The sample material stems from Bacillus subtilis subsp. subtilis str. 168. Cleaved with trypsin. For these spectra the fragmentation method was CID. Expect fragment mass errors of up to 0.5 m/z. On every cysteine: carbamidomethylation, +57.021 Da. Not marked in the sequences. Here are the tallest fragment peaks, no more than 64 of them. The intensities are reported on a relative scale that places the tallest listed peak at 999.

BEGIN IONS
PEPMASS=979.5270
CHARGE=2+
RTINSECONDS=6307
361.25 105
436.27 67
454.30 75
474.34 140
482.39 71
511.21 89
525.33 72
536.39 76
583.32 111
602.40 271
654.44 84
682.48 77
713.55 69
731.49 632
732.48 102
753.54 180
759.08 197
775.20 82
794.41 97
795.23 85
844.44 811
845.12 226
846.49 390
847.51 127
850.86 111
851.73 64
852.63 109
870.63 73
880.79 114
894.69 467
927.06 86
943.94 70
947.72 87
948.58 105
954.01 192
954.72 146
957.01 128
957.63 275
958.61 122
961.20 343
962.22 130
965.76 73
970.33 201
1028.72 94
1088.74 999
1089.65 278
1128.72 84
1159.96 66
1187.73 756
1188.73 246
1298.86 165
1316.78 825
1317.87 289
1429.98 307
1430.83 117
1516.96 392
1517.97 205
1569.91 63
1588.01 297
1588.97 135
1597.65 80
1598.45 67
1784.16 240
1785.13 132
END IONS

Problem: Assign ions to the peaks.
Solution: 361.25: y3 +ADR, 474.34: y4 +L, 602.40: y5 +K, 731.49: y6 +E, 846.49: y7 +D, 1088.74: y9 +LE, 1187.73: y10 +V, 1316.78: y11 +E, 1429.98: y12 +L, 1516.96: y13 +S, 759.08: y13++, 1588.01: y14 +A, 794.41: y14++, 894.69: y16++ +SI, 943.94: y17++ +V, 870.63: b9, 1784.16: b17, 713.55: y6-H2O, 957.63: y8-H2O, 1298.86: y11-H2O, 753.54: b8-H2O, 852.63: b9-H2O, 965.76: b10-H2O, 732.48: y6 M+1, 847.51: y7 M+1, 1089.65: y9 M+1, 1188.73: y10 M+1, 1317.87: y11 M+1, 1430.83: y12 M+1, 1517.97: y13 M+1, 1588.97: y14 M+1, 1785.13: b17 M+1

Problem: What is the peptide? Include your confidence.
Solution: AVSIASLEVLEDEKLADR
Probability correct: 0.99
Next best: nothing close